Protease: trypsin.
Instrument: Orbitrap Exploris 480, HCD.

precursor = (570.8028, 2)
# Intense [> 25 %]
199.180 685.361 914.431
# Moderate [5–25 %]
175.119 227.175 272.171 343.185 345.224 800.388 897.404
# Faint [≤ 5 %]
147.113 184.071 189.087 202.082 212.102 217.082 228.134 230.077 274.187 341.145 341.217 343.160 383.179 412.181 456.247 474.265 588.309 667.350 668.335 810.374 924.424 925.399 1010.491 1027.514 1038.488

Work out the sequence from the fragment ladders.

Since the precursor at m/z 570.8028 has charge 2+, its neutral mass is 1139.591 Da.

The y series is read from the C-terminus and starts from water plus a proton (19.018):
y1 175.119: +156.101 = R
y2 274.187: +99.068 = V
y3 345.224: +71.037 = A
y4 474.265: +129.041 = E
y5 588.309: +114.044 = N
y6 685.361: +97.052 = P
y7 800.388: +115.027 = D
y8 914.431: +114.043 = N
y9 1027.514: +113.083 = L/I
Intact peptide (MH+) less the final y ion: 113.08 = L/I

Reading from the N-terminal end, the b series starts at a proton (1.007):
b2 227.175: +226.168 = perhaps L/I + L/I
b3 341.217: +114.042 = N
b4 456.247: +115.030 = D

The matched sequence, LINDPNEAVR, has a theoretical mass of 1139.593 Da. Caveat: nothing in these steps tells L from I.

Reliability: 99%
Matched peaks: y1 (175.119), y2 (274.187), y3 (345.224), y4 (474.265), y5 (588.309), y6 (685.361), y6++ (343.185), y7 (800.388), y8 (914.431), y9 (1027.514), b2 (227.175), b3 (341.217), b4 (456.247), y6-NH3 (668.335), y8-NH3 (897.404), y9-NH3 (1010.491), a2 (199.180), internal ND-CO (202.082), internal PN (212.102), internal IN (228.134), internal ND (230.077), internal PNE (341.145), internal IND (343.160), internal PNEA (412.181)